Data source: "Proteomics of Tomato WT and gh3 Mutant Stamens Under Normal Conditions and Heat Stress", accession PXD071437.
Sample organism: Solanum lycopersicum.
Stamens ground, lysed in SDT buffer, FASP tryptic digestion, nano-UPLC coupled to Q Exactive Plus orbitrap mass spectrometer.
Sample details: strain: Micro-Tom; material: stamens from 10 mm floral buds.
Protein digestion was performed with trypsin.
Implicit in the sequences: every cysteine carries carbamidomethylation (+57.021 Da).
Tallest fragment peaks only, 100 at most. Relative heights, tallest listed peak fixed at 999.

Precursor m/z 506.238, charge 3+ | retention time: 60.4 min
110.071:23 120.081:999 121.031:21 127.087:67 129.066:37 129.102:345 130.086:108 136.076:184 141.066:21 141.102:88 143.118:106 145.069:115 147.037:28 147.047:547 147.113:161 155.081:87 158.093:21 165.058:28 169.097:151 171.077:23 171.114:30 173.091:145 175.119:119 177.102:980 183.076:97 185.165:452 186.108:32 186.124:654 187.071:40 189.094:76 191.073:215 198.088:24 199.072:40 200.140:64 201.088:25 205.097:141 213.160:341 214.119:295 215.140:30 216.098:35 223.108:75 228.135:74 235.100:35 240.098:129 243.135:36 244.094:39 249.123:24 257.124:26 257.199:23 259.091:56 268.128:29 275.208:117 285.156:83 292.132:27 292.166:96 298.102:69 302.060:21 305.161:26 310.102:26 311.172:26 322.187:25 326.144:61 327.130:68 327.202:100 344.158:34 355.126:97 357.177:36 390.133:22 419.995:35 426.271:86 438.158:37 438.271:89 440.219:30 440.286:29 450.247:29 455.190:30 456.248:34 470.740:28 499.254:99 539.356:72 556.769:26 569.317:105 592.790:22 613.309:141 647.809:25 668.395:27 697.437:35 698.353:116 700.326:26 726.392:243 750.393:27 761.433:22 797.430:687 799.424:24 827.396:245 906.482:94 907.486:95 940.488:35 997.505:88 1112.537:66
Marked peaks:
y1 +K	147.113
y2 +K	275.208
y3 +Y	438.271
y4 +M	569.317
y4 2+	285.156
y5 +E	698.353
y6 +E	827.396
y7 +L	940.488
y7 2+	470.740
y8 +G	997.505
y8 2+	499.254
y9 +D	1112.537
y9 2+	556.769
b2 +GF	205.097
y1-H2O	129.102
y1-NH3	130.086
y2-H2O	257.199
y11-H2O 2+	647.809
a2	177.102
internal ADG	244.094
internal ADGL	357.177
internal EEM	390.133
imm. F	120.081
imm. Y	136.076
Possible peptides:
* GFEADGLEEMYKK - secure
Modified residues: none
Calculated monoisotopic mass: 1515.6915 Da
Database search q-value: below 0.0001
Protein match: Large ribosomal subunit protein uL18 C-terminal eukaryotes domain-containing protein (LOC101262823, A0A3Q7H274)
Position in protein: 229-241
Taxon: Solanum lycopersicum
Neutral mass: 1515.692 Da
Residues the ladder does not order: G1-F2, E3-A4
Looks chimeric with: NVALYQFR (2+), giving y1 175.119, b2 214.119, y2 322.187, y3 450.247, y4 613.309, y5 726.392, y6 797.430